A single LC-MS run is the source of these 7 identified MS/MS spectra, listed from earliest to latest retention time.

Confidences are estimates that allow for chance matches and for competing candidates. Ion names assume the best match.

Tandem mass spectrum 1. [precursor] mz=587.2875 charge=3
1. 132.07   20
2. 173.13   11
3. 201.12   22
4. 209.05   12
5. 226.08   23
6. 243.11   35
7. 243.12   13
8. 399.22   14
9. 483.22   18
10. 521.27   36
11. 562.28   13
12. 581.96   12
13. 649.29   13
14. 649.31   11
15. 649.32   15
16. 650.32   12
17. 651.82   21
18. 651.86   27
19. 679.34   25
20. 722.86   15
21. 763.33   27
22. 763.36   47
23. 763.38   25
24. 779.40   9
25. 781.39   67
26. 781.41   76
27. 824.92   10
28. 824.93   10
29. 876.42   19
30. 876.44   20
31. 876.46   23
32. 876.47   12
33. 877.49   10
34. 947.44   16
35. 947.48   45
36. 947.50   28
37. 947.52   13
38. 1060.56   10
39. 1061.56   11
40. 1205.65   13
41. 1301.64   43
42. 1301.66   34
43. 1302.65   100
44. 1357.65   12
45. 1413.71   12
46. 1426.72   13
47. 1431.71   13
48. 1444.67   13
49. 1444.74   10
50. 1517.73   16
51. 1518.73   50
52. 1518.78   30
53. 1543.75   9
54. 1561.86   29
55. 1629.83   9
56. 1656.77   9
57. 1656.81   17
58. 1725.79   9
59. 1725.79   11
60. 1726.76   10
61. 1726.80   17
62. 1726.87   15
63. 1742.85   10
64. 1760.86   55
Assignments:
y3: 399.22
y4: 562.28
y5: 649.31
y6: 763.36
y7: 876.44
y8: 947.48
y9: 1060.56
y12: 1301.66
y14: 1517.73
b2: 243.11
y13-17: 1413.71
b2-17: 226.08
y9+i: 1061.56
Sequence: NQSEPGSIALNSYHSR - 99%
Mods: none; Intensity explained: 21%; Cleavages seen: 9 of 15; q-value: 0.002; Measured neutral mass: 1758.841 Da

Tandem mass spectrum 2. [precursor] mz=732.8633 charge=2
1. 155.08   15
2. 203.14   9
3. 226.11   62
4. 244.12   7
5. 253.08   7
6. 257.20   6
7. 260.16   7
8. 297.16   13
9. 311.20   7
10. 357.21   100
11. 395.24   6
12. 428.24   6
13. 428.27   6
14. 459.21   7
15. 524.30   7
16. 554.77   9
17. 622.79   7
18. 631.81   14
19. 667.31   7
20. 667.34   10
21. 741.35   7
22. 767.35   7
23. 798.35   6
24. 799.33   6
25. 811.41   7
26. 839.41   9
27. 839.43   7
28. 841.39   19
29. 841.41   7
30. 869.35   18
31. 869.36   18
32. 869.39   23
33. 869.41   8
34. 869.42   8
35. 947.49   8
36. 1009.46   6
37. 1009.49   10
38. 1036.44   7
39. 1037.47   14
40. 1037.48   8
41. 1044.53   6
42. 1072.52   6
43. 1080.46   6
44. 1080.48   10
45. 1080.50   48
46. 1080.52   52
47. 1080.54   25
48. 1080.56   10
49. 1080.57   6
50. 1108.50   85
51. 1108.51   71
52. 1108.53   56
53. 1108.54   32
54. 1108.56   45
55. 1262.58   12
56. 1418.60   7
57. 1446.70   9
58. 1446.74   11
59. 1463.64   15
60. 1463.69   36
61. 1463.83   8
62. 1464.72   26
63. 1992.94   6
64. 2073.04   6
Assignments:
y2: 203.14
y3: 260.16
y4: 357.21
y5: 428.24
b2: 155.08
b8: 798.35
b9: 869.36
b11: 1037.47
b12: 1108.50
b12^2: 554.77
b14: 1262.58
b14^2: 631.81
b15^2: 667.31
b14-18^2: 622.79
a9: 841.39
a11: 1009.46
a12: 1080.50
p: 1464.72
GAPA internal: 297.16
Sequence: GPDEADRGAPAAPGAL - 99%
Mods: none; Intensity explained: 38%; Cleavages seen: 8 of 15; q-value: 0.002; Measured neutral mass: 1463.712 Da

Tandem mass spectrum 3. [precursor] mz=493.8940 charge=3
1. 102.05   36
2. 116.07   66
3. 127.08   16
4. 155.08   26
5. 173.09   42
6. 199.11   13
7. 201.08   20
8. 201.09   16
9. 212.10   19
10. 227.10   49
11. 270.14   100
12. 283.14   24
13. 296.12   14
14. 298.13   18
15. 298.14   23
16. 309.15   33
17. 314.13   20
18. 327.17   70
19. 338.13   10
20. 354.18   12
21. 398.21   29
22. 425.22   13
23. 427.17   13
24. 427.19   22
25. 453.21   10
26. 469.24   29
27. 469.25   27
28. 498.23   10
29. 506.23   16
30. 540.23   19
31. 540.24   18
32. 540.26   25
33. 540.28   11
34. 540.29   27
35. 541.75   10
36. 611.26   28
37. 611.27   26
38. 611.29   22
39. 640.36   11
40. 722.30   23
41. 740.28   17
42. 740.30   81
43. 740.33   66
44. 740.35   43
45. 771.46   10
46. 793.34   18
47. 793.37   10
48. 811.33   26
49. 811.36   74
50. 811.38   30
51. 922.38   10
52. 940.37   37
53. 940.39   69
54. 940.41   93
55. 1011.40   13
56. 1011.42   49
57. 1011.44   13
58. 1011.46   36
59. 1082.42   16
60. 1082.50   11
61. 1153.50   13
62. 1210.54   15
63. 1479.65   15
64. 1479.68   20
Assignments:
y1: 116.07
y2: 173.09
y3: 270.14
y4: 327.17
y6: 469.24
y7: 540.28
y9: 740.35
b3: 314.13
b5: 540.23
b6: 611.27
b7: 740.30
b9: 940.39
b10: 1011.42
b12: 1153.50
y2-18: 155.08
y4-18: 309.15
b3-18: 296.12
b7-18: 722.30
b8-18: 793.34
b9-18: 922.38
p^2: 740.33
p: 1479.65
EA internal: 201.08
GPG internal: 212.10
PE internal: 227.10
AGPG internal: 283.14
PEA internal: 298.14
E immonium: 102.05
Sequence: SPEPEAEAEAAAGPGP - 99%
Mods: none; Intensity explained: 56%; Cleavages seen: 10 of 15; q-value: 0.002; Measured neutral mass: 1478.660 Da

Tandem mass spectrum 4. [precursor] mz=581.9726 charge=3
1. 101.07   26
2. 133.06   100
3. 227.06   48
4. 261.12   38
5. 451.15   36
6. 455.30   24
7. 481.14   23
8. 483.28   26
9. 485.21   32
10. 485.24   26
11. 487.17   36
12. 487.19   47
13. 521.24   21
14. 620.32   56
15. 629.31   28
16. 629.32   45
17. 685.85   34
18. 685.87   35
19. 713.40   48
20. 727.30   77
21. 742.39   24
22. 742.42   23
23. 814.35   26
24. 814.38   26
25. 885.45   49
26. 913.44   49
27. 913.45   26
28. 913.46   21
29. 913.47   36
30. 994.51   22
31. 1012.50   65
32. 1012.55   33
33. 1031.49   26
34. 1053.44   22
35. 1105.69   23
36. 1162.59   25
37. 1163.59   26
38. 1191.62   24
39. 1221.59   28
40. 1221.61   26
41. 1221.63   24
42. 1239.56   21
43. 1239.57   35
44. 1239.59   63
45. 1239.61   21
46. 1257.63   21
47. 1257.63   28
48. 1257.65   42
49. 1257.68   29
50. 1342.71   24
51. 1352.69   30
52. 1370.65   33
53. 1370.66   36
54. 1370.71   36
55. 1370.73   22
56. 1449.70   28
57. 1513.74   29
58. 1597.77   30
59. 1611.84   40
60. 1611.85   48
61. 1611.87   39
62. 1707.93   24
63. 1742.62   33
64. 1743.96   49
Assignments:
y1: 133.06
y2: 261.12
b8: 814.38
b9: 913.44
b10: 1012.50
b13: 1257.63
b13^2: 629.31
b14: 1370.71
b14^2: 685.85
b15^2: 742.39
b16: 1611.84
y9-17: 913.47
b10-18: 994.51
b13-18: 1239.59
b13-18^2: 620.32
b14-18: 1352.69
a9: 885.45
a14: 1342.71
Q immonium: 101.07
Sequence: NGQEEKAGVVSTGLIQN - 90%
Mods: none; Intensity explained: 35%; Cleavages seen: 7 of 16; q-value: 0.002; Measured neutral mass: 1742.896 Da

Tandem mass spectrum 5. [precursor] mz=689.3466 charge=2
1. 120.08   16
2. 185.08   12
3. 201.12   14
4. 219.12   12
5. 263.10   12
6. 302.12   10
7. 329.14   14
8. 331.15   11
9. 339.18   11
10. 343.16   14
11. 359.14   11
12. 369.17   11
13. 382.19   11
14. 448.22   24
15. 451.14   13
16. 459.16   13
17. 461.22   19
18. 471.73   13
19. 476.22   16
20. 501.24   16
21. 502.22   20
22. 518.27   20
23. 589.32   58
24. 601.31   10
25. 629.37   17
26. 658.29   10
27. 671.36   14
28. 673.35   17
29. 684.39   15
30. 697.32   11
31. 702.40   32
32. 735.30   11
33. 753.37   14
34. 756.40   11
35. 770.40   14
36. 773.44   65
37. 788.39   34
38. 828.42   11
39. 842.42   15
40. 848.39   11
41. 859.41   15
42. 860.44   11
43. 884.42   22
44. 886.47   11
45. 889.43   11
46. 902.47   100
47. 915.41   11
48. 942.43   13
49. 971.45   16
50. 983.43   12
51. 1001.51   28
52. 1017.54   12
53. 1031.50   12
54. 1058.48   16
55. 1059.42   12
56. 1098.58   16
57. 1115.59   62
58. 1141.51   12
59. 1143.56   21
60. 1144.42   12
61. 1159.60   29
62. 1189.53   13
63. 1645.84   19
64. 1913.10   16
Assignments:
y4: 518.27
y5: 589.32
y6: 702.40
y7: 773.44
y8: 902.47
y9: 1001.51
y11: 1115.59
b2: 263.10
b5: 476.22
b9: 860.44
y4-17: 501.24
y6-18: 684.39
y7-17: 756.40
y11-17: 1098.58
b3-18: 302.12
b4-18: 359.14
b7-18: 658.29
b9-18: 842.42
a5: 448.22
GGVE internal: 343.16
F immonium: 120.08
Sequence: FDGGVEAIATRQN - 99%
Mods: none; Intensity explained: 47%; Cleavages seen: 7 of 12; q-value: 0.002; Measured neutral mass: 1376.679 Da

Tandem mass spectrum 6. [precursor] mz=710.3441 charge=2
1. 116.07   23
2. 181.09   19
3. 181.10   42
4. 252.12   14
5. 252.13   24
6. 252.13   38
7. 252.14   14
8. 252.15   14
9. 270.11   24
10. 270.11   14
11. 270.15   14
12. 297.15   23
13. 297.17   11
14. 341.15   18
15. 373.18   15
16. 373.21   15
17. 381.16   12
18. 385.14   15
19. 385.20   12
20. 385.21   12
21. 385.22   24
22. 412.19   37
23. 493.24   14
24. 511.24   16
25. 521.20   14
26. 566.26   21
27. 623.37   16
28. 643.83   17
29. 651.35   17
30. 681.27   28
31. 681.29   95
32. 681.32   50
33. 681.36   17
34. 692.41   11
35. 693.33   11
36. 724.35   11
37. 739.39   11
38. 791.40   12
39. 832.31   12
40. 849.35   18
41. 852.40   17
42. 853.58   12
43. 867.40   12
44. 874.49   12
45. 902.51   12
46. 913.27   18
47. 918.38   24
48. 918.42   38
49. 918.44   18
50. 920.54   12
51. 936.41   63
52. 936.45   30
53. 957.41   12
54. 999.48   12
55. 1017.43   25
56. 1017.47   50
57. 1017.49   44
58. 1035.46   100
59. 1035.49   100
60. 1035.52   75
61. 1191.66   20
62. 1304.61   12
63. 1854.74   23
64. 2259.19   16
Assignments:
y1: 116.07
y4: 385.21
y8: 739.39
y12: 1035.52
b3: 270.11
b4: 385.14
b8: 681.29
b10: 849.35
b11: 936.41
b12: 1035.46
b15: 1304.61
y3-18: 270.15
b6-18: 521.20
b11-18: 918.38
b12-18: 1017.47
PGAA internal: 297.15
Sequence: DPGDPGAAPASVPTAP - 90%
Mods: none; Intensity explained: 36%; Cleavages seen: 7 of 15; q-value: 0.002; Measured neutral mass: 1418.674 Da

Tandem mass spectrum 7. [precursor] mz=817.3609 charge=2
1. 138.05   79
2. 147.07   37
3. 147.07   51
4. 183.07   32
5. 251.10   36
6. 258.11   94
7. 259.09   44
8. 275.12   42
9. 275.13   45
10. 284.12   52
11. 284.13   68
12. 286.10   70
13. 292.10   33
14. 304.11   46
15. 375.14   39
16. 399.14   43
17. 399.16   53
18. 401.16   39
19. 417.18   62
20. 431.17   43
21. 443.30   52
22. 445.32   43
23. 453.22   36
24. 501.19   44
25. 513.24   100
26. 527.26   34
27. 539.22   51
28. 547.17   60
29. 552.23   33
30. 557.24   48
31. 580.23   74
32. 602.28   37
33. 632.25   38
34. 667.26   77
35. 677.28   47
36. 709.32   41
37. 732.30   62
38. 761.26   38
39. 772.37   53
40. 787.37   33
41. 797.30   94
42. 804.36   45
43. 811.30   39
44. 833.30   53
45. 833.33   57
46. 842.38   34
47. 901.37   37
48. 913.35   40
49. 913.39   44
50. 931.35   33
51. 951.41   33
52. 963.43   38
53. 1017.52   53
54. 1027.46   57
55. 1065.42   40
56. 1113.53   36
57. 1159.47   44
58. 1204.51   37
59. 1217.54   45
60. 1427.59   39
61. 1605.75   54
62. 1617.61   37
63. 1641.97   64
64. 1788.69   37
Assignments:
y1: 147.07
y2: 275.13
b4: 417.18
b5: 580.23
b6: 667.26
b8: 931.35
b11: 1217.54
y2-17: 258.11
b2-18: 183.07
b3-18: 284.13
b4-18: 399.16
b8-18: 913.35
a5: 552.23
Sequence: [+42.0106]-ASTDYSTYSQAAAQQ - 99%
Mods: acetylation on the N-terminus; Intensity explained: 23%; Cleavages seen: 7 of 14; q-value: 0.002; Measured neutral mass: 1632.707 Da

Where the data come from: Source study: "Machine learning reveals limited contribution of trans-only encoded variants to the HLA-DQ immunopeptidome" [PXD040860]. Organism(s): Homo sapiens. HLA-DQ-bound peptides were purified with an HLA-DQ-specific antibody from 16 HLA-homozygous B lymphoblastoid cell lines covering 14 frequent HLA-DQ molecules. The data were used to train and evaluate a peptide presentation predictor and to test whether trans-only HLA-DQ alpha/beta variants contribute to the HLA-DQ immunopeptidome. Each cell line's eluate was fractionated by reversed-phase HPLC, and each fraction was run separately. Experimental condition: run type: fraction series; strain: IHW09075; material: HLA-homozygous B lymphoblastoid cells; medium: RPMI with 15% fetal bovine serum and sodium pyruvate; extract: HLA-DQ-bound peptides (SPVL3 antibody affinity eluate); fraction: RP-HPLC fraction 18. The peptides were analyzed without enzymatic digestion. Spectra from TripleTOF 5600.